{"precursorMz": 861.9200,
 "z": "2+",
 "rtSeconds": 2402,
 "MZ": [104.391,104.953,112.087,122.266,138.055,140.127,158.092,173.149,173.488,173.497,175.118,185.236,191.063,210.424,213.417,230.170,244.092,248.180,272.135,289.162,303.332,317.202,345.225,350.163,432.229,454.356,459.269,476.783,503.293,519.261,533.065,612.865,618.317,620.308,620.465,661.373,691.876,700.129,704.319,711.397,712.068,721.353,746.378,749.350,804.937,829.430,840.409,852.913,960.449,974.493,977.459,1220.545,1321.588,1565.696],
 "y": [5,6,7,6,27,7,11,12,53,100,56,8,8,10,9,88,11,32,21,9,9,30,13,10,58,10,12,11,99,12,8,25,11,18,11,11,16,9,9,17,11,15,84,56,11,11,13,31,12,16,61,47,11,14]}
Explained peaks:
  175.12 y1
  289.16 y2
  503.29 y4
  618.32 y5
  746.38 y6
  974.49 y8
  317.20 b1
  432.23 b2
  519.26 b3
  620.31 b4
  749.35 b5
  977.46 b7
  1220.55 b9
  1321.59 b10
  158.09 y1-NH3
  272.14 y2-NH3
  721.35 a5
  852.91 precursor-H2O++
  244.09 internal DQ
  112.09 Imm-R-NH3
  230.17 cleaved tag
Top candidate: (tmt)-SDSTEIDQDTINR
Confidence in the match: 99%
Modified residues: a TMT 6/10/11-plex tag on the N-terminus; Molecular formula: C66[13C]4H116N19[15N]O30; Error: -0.9 ppm; Matched intensity: 59%; Cleavages seen: 11 of 12

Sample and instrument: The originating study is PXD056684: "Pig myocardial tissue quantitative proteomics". Biological source: Sus scrofa domesticus. Experimental condition: strain: Large White; material: myocardial tissue. Proteolysis was carried out with trypsin. Instrument and fragmentation method: Orbitrap Fusion, HCD.